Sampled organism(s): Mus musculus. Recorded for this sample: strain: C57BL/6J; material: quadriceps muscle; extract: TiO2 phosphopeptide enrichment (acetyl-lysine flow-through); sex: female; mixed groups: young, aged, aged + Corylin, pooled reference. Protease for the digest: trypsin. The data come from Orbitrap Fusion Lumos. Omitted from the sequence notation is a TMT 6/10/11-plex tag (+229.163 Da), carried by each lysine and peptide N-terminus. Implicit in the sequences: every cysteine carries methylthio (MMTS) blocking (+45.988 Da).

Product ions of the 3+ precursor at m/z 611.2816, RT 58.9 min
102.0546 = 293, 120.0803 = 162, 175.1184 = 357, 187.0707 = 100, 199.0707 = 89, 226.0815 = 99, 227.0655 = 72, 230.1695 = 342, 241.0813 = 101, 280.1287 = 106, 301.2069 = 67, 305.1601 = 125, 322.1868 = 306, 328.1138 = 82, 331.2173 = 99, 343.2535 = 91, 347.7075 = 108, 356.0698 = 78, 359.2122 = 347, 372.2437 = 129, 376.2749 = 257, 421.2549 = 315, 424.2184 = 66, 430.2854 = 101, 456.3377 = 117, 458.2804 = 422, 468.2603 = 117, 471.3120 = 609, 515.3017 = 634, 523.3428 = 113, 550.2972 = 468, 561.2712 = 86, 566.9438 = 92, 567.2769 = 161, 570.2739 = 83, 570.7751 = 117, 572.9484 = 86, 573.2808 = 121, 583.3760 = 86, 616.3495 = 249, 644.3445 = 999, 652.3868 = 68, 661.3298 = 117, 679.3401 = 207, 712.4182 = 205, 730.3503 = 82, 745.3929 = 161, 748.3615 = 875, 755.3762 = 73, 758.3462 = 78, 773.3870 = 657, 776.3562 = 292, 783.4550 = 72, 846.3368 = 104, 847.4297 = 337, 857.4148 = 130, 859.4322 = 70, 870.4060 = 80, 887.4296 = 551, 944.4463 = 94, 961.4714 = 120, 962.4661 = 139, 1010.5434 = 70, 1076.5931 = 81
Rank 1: EVGEENVS[Phospho]EEVFR - secure, 99%
Modified residues: phosphorylation on S8; Molecular formula: C72[13C]4H120N18[15N]O31P; Calculated monoisotopic mass: 1830.8240 Da; Intensity explained: 68%; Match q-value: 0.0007; Protein match: Histidine-rich calcium-binding protein (Hrc, Q9WVE4); Residues: 97-109; Species: Mus musculus; Precursor neutral mass: 1830.823 Da; Order not fixed by the main ion series: none
Fragment ions: [(644.3445, "b4"), (748.3615, "y6-H3PO4"), (773.3870, "b5"), (515.3017, "b3"), (887.4296, "b6"), (550.2972, "y4"), (458.2804, "b2"), (175.1184, "y1"), (359.2122, "b1"), (230.1695, "cleaved tag"), (847.4297, "y7-H3PO4"), (421.2549, "y3"), (322.1868, "y2"), (102.0546, "E immonium"), (616.3495, "a4"), (679.3401, "y5"), (120.0803, "F immonium"), (745.3929, "a5"), (962.4661, "y8-H3PO4 isotope"), (305.1601, "y2-NH3"), (961.4714, "y8-H3PO4"), (661.3298, "y5-H2O"), (846.3368, "y6"), (430.2854, "a2"), (187.0707, "int GE"), (331.2173, "a1"), (870.4060, "b6-NH3"), (755.3762, "b5-H2O"), (859.4322, "a6"), (424.2184, "y7-H3PO4++")]